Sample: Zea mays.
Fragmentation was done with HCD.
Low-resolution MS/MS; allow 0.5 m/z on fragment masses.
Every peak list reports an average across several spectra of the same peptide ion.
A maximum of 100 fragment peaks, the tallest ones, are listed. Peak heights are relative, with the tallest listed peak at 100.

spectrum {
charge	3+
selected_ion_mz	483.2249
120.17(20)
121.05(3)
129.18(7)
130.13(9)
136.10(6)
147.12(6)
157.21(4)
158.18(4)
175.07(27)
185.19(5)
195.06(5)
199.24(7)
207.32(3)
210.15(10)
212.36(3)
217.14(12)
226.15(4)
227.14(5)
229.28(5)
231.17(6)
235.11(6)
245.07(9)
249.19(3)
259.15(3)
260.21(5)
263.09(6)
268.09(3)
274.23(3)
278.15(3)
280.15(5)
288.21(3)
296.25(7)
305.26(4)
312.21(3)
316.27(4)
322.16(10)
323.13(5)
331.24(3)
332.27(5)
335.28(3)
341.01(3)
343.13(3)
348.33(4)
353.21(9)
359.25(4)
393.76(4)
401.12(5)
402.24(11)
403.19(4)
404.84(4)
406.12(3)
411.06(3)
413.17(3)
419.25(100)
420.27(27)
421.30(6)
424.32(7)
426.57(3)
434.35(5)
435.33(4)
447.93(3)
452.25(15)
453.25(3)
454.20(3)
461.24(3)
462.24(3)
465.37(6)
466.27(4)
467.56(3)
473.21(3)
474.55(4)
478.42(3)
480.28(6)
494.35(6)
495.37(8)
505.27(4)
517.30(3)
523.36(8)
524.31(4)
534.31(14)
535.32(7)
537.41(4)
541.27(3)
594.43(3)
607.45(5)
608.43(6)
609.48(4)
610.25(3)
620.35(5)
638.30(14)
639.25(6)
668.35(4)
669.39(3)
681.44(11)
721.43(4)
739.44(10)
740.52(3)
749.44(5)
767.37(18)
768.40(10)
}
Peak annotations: 175.07 (y1), 322.16 (y2), 419.25 (y3), 210.15 (y3²⁺), 534.31 (y4), 681.44 (y5), 296.25 (b3), 353.21 (b4), 452.25 (b5), 523.36 (b6), 638.30 (b7), 767.37 (b8), 402.24 (y3-NH3), 120.17 (F immonium), 403.19 (y3-NH3+i), 420.27 (y3+i), 453.25 (b5+i), 639.25 (b7+i), 768.40 (b8+i)
Sequence: TGHGVADEFDPFR
How sure: confident, 99%
Monoisotopic mass: 1446.6528 Da
Intensity explained: 47%
Stretches of unproven order: T1-H3